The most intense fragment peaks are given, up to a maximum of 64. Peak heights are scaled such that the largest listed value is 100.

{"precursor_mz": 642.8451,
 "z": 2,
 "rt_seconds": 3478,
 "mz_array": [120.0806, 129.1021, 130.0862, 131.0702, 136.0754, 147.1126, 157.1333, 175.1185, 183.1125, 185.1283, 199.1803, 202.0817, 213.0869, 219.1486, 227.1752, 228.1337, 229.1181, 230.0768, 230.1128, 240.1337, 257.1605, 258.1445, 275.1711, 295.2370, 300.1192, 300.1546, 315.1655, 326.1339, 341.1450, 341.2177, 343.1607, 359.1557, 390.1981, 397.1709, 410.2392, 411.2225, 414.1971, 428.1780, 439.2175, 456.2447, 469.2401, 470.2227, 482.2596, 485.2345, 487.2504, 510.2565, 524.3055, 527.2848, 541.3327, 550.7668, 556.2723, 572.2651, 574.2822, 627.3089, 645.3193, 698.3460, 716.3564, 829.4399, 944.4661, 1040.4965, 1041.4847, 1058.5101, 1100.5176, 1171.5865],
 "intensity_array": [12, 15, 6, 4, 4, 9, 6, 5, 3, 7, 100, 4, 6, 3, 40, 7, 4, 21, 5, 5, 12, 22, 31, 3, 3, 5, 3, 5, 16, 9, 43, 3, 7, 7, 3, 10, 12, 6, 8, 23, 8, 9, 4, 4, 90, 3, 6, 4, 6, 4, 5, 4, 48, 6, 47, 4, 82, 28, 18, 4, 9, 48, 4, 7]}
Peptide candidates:
1. LLNDLAASPDQK 0.99
Modified residues: none
Theoretical neutral mass: 1283.6721 Da
Intensity explained: 89%
Cleavages seen: 11 of 11
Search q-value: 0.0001
Protein: SH3 domain-containing protein (AXG93_909s1190, A0A176VEG8)
Residues: 85-96
Labelled peaks: 129.1021 y1-H2O, 130.0862 y1-NH3, 147.1126 y1, 157.1333 internal LA-CO, 185.1283 internal LA, 199.1803 a2, 202.0817 internal ND-CO, 213.0869 internal PD, 227.1752 b2, 228.1337 internal LN, 229.1181 internal DL, 230.0768 internal ND, 230.1128 internal AAS, 257.1605 y2-H2O, 258.1445 y2-NH3, 275.1711 y2, 300.1192 internal SPD, 300.1546 internal DLA, 341.1450 internal PDQ, 341.2177 b3, 343.1607 internal LND, 390.1981 y3, 414.1971 internal NDLA, 428.1780 internal SPDQ, 439.2175 b4-NH3, 456.2447 b4, 469.2401 y4-H2O, 470.2227 y4-NH3, 487.2504 y4, 556.2723 y5-H2O, 574.2822 y5, 627.3089 y6-H2O, 645.3193 y6, 698.3460 y7-H2O, 716.3564 y7, 829.4399 y8, 944.4661 y9, 1040.4965 y10-H2O, 1041.4847 y10-NH3, 1058.5101 y10, 1171.5865 y11

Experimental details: The biological material was derived from Marchantia polymorpha. Enzymatic digestion was performed using trypsin. Acquired on Orbitrap Exploris 480 with HCD.